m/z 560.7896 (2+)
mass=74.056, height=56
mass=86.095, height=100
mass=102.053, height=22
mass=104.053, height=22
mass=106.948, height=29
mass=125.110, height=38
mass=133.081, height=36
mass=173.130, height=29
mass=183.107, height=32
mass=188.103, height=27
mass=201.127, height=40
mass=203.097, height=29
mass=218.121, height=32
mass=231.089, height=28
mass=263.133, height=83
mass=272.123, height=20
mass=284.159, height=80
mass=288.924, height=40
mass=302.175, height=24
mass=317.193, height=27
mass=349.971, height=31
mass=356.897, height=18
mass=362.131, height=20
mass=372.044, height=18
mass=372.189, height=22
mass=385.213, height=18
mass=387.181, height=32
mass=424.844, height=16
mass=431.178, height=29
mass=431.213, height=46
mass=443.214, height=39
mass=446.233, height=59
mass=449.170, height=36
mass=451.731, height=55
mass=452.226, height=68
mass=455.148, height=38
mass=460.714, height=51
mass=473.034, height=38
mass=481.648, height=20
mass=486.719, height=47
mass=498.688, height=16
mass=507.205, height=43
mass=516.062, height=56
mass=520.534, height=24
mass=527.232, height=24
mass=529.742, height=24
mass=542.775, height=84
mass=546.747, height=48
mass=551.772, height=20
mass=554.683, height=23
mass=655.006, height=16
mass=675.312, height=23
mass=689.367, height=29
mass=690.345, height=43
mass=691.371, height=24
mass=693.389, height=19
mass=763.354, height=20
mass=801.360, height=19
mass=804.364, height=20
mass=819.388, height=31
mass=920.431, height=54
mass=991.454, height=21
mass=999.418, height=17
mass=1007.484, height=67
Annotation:
- 317.19: y3 +AAR
- 446.23: y4 +E
- 819.39: y7 +EML
- 1007.48: y9 +ST
- 201.13: b2 +LS
- 302.18: b3 +T
- 431.21: b4 +E
- 451.73: y8-H2O++
- 284.16: b3-H2O
- 173.13: a2
- 551.77: parent-H2O++
- 272.12: internal EAA
- 449.17: internal STEM
- 86.10: imm. L/I
- 104.05: imm. M
What it could be: {"LSTEMLEAAR": "90%"}
Modified residues: none | Molecular formula: C46H81N13O17S | Theoretical neutral mass: 1119.5594 Da | Share of listed intensity explained: 29% | Cleavages seen: 6 of 9 | From protein: ABC transporter permease (ugpE, I3R8K4) | Position in protein: 208-217 | Taxon: Haloferax mediterranei | Stretches of unproven order: M5-L6, A8-R10

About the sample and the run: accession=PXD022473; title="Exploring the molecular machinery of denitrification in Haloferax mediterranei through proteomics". Derived from Haloferax mediterranei ATCC 33500. The sample: strain: R-4 (ATCC 33500); material: membrane fraction (detergent micelles); genotype: wild type; treatment: anaerobic with 50 mM nitrate (denitrifying); time: 6 days anaerobic incubation; medium: 20% salt water with 0.5% yeast extract; extract: Triton X-100 solubilised membrane proteins; method: reversed-phase peptide LC, positive ESI QTOF, Auto MS/MS. Proteins were digested with trypsin. Fragmented using CID.